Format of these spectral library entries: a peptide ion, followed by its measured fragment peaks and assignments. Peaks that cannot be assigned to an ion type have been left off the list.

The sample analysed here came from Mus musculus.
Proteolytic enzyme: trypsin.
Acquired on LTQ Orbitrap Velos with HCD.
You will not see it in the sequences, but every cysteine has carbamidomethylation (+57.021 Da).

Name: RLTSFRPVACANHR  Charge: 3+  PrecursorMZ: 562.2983
924.45:199 [y(8)] 827.40:61 [y(7)] 764.89:123 [y(13)^2+] 755.88:57 [b(13)^2+] 744.41:167 [b(6)-NH3] 728.33:179 [y(6)] 708.34:51 [y(12)^2+] 687.35:176 [b(12)^2+] 657.28:109 [y(5)] 605.34:94 [b(5)]
556.62:176 [precursor-NH3^3+] 497.26:64 [y(4)] 458.27:87 [b(4)] 421.24:46 [b(7)-NH3^2+] 409.20:49 [y(3)-NH3] 381.22:75 [b(6)^2+] 372.71:67 [b(6)-NH3^2+] 312.17:58 [y(2)] 268.17:86 [int PVA] 175.12:999 [y(1)]
158.09:162 [y(1)-NH3] 157.11:121 [y(1)-H2O] 133.04:110 [imm(C(cam))] 120.08:226 [imm(F)]
Confidence: 99%

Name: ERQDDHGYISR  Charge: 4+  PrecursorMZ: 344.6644
626.25:89 [b(5)-H2O] 595.32:49 [y(5)] 410.67:90 [b(7)-H2O^2+] 391.17:55 [b(6)^2+] 382.16:121 [b(6)-H2O^2+] 375.23:76 [y(3)] 286.15:59 [b(2)] 269.12:48 [b(2)-NH3] 268.14:80 [b(2)-H2O] 262.15:510 [y(2)]
258.15:56 [a(2)] 245.13:72 [y(2)-NH3] 175.12:999 [y(1)] 158.09:307 [y(1)-NH3] 136.08:200 [imm(Y)] 110.07:358 [imm(H)] 102.05:51 [a(1)]
Confidence: 99%

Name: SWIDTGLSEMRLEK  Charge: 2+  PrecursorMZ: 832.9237
1278.64:295 [y(11)] 1261.61:61 [y(11)-NH3] 1163.61:300 [y(10)] 1146.58:44 [y(10)-NH3] 1062.57:251 [y(9)] 1005.54:86 [y(8)] 892.45:229 [y(7)] 695.35:46 [b(12)^2+] 676.38:193 [y(5)] 659.35:101 [y(5)-NH3]
415.20:34 [int WID] 274.12:999 [b(2)] 258.15:37 [y(2)-H2O] 246.12:786 [a(2)] 159.09:163 [imm(W)] 147.11:111 [y(1)] 130.09:73 [y(1)-NH3] 129.10:188 [y(1)-H2O]
Confidence: 99%